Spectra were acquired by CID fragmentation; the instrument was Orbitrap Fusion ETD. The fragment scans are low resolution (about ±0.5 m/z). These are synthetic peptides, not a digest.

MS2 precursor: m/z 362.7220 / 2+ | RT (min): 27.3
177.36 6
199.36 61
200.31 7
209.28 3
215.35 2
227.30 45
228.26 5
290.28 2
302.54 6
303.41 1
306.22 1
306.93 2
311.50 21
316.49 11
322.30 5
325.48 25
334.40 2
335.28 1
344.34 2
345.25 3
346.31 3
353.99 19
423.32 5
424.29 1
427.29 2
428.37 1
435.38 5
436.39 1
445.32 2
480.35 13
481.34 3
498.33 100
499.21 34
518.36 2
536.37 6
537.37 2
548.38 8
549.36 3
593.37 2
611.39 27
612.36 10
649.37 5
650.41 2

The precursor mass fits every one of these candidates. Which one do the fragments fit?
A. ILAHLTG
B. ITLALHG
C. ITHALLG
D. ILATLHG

Result: A, ILAHLTG.

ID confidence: 0.99
Fragment annotation: a2 = 199.36, b2-H2O = 209.28, b2 = 227.30, y3 = 290.28, b6-H2O^2 = 316.49, b6^2 = 325.48, precursor-H2O^2 = 353.99, b4 = 435.38, b4 M+1 = 436.39, y5-H2O = 480.35, y5-H2O M+1 = 481.34, y5 = 498.33, y5 M+1 = 499.21, b5 = 548.38, b5 M+1 = 549.36, y6-H2O = 593.37, y6 = 611.39, y6 M+1 = 612.36, b6 = 649.37, b6 M+1 = 650.41